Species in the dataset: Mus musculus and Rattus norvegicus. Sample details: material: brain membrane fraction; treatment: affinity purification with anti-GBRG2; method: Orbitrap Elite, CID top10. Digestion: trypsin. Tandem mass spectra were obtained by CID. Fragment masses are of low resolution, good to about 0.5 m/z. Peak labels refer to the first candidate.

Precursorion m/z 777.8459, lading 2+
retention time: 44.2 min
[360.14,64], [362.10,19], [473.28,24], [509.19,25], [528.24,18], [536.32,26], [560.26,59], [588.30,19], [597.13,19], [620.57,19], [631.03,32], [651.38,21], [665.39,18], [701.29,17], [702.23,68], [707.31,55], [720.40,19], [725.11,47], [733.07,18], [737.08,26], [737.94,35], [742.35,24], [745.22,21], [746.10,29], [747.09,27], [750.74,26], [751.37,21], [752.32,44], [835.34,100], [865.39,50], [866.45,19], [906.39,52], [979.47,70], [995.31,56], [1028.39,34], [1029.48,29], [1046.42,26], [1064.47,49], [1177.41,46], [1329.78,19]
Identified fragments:
360.14	y3
362.10	b3
473.28	y4
560.26	y5
588.30	y11-H2O²⁺
597.13	y11²⁺
702.23	b7-H2O
707.31	y6
835.34	y7
906.39	y8
995.31	b9
1046.42	y10-H2O
1064.47	y10
1177.41	b11-H2O
Assignment: (fo)-GFEEGTAQM(ox)SLGQR [0.80]
Observed mass: 1553.677 Da